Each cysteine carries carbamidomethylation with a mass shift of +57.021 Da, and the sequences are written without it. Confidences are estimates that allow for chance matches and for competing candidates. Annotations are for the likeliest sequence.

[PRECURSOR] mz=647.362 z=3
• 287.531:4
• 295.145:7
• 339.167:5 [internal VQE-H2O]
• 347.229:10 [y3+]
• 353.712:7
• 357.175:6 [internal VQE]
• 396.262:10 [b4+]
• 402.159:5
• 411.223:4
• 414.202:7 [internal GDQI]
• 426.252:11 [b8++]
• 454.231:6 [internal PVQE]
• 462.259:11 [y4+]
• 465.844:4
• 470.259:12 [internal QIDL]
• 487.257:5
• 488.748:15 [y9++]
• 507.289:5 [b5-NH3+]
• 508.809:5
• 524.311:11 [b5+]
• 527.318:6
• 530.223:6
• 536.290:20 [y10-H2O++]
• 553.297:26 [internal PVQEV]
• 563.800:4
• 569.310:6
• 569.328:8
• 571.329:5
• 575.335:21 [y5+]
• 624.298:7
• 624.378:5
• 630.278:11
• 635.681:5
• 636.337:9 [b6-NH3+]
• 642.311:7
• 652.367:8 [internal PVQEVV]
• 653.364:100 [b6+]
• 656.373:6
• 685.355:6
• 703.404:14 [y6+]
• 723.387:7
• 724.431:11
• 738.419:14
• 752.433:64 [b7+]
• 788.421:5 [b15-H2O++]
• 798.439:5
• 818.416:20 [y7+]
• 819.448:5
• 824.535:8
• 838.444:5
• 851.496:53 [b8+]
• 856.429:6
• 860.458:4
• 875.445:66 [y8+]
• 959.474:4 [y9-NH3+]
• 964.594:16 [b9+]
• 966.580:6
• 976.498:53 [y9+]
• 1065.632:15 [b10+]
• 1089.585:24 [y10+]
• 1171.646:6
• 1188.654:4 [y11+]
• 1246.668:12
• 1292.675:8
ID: KAPVQEVVLTGDQIDLSK (confidence 0.99)
Modified residues: none | Elemental formula: C85H146N22O29 | Bonds covered: 12 of 17 | From protein: 3-polyprenyl-4-hydroxybenzoate decarboxylase (CCNA_00315, A0A0H3C3A6) | Stretches of unproven order: K1-V4, L16-K18

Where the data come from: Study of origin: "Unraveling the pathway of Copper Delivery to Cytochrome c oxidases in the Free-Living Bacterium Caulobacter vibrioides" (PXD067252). Species of origin: Caulobacter vibrioides NA1000. The protease used was trypsin. Data were collected on timsTOF Pro.